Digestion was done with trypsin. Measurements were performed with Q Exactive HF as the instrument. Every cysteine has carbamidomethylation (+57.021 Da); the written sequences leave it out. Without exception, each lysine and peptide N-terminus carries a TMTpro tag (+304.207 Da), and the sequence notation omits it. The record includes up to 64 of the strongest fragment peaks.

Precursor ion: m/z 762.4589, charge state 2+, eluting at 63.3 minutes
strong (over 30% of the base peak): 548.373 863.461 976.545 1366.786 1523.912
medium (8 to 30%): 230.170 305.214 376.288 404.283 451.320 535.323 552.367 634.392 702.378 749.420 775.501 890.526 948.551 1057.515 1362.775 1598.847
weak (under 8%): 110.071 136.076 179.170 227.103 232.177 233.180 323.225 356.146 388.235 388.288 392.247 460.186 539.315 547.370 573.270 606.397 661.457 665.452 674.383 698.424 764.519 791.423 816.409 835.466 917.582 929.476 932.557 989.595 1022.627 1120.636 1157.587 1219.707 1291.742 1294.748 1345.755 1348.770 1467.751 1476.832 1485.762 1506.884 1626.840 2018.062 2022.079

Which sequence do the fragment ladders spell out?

The precursor at m/z 762.4589, charge 2+, has a neutral mass of 1522.903 Da.

y series, read from the C-terminus, beginning at water plus a proton (19.018):
y1 451.320: +432.302 = K(+304.21)
y2 548.373: +97.053 = P
y3 661.457: +113.084 = L/I
y4 775.501: +114.044 = N
y5 890.526: +115.025 = D
y6 989.595: +99.069 = V
y7 1120.636: +131.041 = M
End of the y ladder to MH+: 403.27 = V with the terminal +304.21

b series read N-terminus first; origin at a proton (1.007):
b1 404.283: +403.276 = V with the terminal +304.21
b2 535.323: +131.040 = M
b3 634.392: +99.069 = V
b4 749.420: +115.028 = D
b5 863.461: +114.041 = N
b6 976.545: +113.084 = L/I
Final b -> MH+ less water: 529.35 = tentatively K(+304.21) + P, order unknown

Matched to VMVDNIPK, 1522.904 Da calc. The ladders do not distinguish L from I.

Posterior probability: 99%
Peak labels:
451.320  y1
548.373  y2
661.457  y3
775.501  y4
890.526  y5
989.595  y6
1120.636  y7
404.283  b1
535.323  b2
634.392  b3
749.420  b4
863.461  b5
976.545  b6
376.288  a1
606.397  a3
835.466  a5
948.551  a6
1523.912  precursor
460.186  internal MVDN
305.214  whole tag